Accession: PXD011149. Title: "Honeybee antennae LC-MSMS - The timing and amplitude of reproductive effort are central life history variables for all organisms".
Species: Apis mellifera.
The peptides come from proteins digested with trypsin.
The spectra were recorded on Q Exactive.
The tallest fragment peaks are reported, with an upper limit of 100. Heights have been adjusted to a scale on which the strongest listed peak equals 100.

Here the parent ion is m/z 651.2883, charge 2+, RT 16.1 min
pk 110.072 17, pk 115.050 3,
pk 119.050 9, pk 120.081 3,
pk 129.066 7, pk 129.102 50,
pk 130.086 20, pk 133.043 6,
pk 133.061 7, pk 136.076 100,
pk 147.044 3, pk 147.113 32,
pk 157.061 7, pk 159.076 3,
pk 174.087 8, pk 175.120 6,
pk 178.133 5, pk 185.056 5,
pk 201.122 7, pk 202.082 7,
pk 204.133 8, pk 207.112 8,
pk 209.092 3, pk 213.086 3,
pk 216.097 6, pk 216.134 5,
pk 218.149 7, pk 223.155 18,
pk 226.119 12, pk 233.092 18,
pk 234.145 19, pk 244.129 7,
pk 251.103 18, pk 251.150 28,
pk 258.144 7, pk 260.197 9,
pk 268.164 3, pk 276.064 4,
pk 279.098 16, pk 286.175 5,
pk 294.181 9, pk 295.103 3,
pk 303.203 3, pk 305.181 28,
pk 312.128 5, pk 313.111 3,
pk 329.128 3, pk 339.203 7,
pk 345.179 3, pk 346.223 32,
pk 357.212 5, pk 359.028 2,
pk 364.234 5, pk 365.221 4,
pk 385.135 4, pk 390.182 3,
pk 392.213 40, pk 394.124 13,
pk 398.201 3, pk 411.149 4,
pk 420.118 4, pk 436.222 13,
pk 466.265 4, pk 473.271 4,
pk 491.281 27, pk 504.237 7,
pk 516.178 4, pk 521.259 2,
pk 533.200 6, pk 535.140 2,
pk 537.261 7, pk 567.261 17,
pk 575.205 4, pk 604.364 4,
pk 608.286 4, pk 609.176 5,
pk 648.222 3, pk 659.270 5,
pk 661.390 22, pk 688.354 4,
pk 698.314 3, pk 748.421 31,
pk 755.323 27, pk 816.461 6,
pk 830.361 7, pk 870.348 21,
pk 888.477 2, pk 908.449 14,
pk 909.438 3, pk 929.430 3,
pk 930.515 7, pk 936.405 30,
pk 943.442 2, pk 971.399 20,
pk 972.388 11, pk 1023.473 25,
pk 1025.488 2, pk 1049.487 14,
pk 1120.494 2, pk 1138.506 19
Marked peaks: 147.113 -> y1 +K, 234.145 -> y2 +S, 305.181 -> y3 +A, 392.213 -> y4 +S, 491.281 -> y5 +V, 604.364 -> y6 +I, 661.390 -> y7 +G, 748.421 -> y8 +S, 908.449 -> y9 +C(cam), 1023.473 -> y10 +D, 1138.506 -> y11 +D, 279.098 -> b2 +YD, 394.124 -> b3 +D, 129.102 -> y1-18, 130.086 -> y1-17, 216.134 -> y2-18, 473.271 -> y5-18, 1120.494 -> y11-18, 251.103 -> a2, 159.076 -> internal-SA, 258.144 -> internal-SGI, 276.064 -> internal-DC(cam), 345.179 -> internal-VSAS, 357.212 -> internal-SGIV, 420.118 -> internal-DC(cam)SG, 133.043 -> imm C(cam), 136.076 -> imm Y
Potential peptides: {"YDDC(cam)SGIVSASK": 0.99}
Formula: C53H84N14O22S; Matched intensity: 48%; Cleavages seen: 11 of 11; Protein: Major royal jelly protein 1 (Mrjp1, O18330); Residues: 115-126; Taxon: Apis mellifera; Neutral mass: 1300.562 Da; Order taken from the database: none
Probable co-eluting peptide: NSQTDGMMMSAK [z=2] - 202.082 -> b2, 218.149 -> y2, 436.222 -> y4, 567.261 -> y5, 755.323 -> y7, 870.348 -> y8, 971.399 -> y9